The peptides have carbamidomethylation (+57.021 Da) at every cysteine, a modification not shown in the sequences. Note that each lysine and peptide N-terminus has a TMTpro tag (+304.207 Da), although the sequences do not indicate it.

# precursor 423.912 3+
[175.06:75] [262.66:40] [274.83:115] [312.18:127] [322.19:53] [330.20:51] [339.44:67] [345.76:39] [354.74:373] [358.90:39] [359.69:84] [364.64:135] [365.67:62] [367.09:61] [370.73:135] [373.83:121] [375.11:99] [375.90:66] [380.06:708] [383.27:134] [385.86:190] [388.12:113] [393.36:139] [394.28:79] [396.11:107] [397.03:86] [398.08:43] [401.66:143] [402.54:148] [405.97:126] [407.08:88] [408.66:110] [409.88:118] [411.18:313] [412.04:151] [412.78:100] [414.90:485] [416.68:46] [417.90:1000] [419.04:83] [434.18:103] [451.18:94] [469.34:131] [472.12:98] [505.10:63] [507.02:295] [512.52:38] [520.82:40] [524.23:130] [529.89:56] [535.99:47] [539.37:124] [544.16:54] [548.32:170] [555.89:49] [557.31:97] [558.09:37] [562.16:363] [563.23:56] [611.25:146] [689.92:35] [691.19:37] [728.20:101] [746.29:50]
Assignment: EAGPSIVHR (prob. 99%)
Modified residues: only the fixed ones; Chemical formula: C49[13C]7H93N15[15N]2O16; Intensity explained: 41%; Bonds covered: 8 of 8; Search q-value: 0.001; Observed mass: 1268.714 Da; Stretches of unproven order: none
What each peak is:
175.06  y1
262.66  y4(2+)
312.18  y2
330.20  b4(2+)
354.74  y6(2+)
364.64  b5-H2O(2+)
373.83  b5(2+)
383.27  y7(2+)
411.18  y3
417.90  precursor-H2O(3+)
434.18  b1
524.23  y4
539.37  b8-H2O(2+)
548.32  b8(2+)
562.16  b3
563.23  b3 isotope
611.25  y5
746.29  b5

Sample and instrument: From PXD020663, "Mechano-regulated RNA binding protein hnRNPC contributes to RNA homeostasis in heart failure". The sample comes from Homo sapiens. The protein sample was treated with trypsin for digestion. Fragmentation was carried out by CID, with Orbitrap Fusion Lumos as the instrument. The fragment scans are low resolution (about ±0.5 m/z).